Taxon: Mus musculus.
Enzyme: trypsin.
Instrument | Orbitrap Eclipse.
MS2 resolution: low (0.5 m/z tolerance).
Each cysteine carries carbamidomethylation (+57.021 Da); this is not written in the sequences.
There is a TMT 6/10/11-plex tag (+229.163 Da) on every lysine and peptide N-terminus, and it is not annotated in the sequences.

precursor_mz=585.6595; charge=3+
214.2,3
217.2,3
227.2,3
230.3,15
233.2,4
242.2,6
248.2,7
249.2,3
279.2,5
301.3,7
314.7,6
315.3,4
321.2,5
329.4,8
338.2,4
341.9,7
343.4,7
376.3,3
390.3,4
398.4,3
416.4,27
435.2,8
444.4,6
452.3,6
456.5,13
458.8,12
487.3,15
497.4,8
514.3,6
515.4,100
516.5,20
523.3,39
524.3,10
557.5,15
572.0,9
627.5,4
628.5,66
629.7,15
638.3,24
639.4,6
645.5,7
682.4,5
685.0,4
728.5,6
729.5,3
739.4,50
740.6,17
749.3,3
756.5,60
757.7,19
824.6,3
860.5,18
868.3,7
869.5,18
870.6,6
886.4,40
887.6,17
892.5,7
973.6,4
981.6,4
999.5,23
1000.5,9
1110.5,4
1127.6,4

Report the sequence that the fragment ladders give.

The neutral mass calculated from the precursor m/z 585.6595 and charge 3+ is 1753.957 Da.

We read the y series from the C-terminus, starting from water plus a proton (19.018):
y2 338.2: +319.2 = possibly R + Y (order not shown)
y3 452.3: +114.1 = N
y4 523.3: +71.0 = A
y5 638.3: +115.0 = D
y6 739.4: +101.1 = T
y7 886.4: +147.0 = F
y8 999.5: +113.1 = L/I
y9 1127.6: +128.1 = Q
Remainder from the last y ion to MH+: 627.4 = a stretch of undetermined residues

Stepping through the b ions from the N-terminus, beginning from a proton (1.007):
b1 329.4: +328.4 = V with the terminal +229.16
b2 416.4: +87.0 = S
b3 515.4: +99.0 = V
b4 628.5: +113.1 = L/I
b5 756.5: +128.0 = Q
b6 869.5: +113.0 = L/I

That gives VSVLQLFTDAN[gap 319.2]; these steps do not settle the rest. L = Leu or Ile.

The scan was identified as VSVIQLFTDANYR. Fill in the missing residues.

319.2: YR, 319.164 by calculation
Calculated mass 1753.957 Da; observed 1753.957 Da.

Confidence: 99%
Marked peaks: 338.2 y2 +YR, 452.3 y3 +N, 523.3 y4 +A, 638.3 y5 +D, 739.4 y6 +T, 886.4 y7 +F, 999.5 y8 +L, 1127.6 y9 +Q, 329.4 b1 +V, 416.4 b2 +S, 515.4 b3 +V, 628.5 b4 +I, 756.5 b5 +Q, 869.5 b6 +L, 321.2 y2-NH3, 497.4 b3-H2O, 301.3 a1, 487.3 a3, 728.5 a5, 516.5 b3 isotope, 524.3 y4 isotope, 629.7 b4 isotope, 639.4 y5 isotope, 757.7 b5 isotope, 870.6 b6 isotope, 887.6 y7 isotope, 1000.5 y8 isotope